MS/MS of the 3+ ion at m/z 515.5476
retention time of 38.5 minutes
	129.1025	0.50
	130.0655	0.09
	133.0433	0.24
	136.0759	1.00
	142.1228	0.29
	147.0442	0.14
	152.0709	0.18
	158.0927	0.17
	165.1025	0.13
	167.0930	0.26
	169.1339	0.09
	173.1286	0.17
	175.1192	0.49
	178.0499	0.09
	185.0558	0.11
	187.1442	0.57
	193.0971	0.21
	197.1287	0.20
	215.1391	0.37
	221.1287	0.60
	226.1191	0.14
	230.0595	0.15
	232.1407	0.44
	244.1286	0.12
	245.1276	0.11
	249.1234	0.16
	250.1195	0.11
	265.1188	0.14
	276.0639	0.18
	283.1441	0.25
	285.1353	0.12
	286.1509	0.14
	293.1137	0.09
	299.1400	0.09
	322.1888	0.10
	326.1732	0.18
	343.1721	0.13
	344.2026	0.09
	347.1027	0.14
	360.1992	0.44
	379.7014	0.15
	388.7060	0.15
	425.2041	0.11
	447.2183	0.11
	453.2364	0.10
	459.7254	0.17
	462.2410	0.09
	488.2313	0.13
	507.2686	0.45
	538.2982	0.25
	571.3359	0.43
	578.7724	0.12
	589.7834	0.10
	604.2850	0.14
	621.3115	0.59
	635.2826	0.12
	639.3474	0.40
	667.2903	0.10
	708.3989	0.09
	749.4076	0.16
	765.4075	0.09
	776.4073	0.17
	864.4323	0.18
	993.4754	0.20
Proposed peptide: C[+57.0215]DC[+57.0215]ADFHTYLSR
Confidence in the match: confident
Close rivals: -
Modified residues: carbamidomethylation on C1 and carbamidomethylation on C3; Intensity explained: 27%; Bonds covered: 6 of 11; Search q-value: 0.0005; Source protein: Gamma-crystallin S (CRYGS, P22914); Species: Homo sapiens; Observed mass: 1543.621 Da; Residues the ladder does not order: C1-D2, C3-D5, Y9-S11
Fragment matches: a1 133.0433, imm Y 136.0759, y1-NH3 158.0927, y1 175.1192, y2-NH3 245.1276, b2 276.0639, internal DC[+57.0215]A 347.1027, y6-H2O++ 379.7014, y6++ 388.7060, y7-H2O++ 453.2364, y7++ 462.2410, y4 538.2982, y10++ 635.2826, y5 639.3474, y6 776.4073

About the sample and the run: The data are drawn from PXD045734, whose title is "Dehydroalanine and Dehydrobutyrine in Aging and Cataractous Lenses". Organism(s): Homo sapiens. Recorded for this sample: material: lens fiber cells; extract: urea-insoluble fraction; lens region: cortex. The digesting enzyme was trypsin. Fragmentation was carried out by HCD, with Q Exactive as the instrument.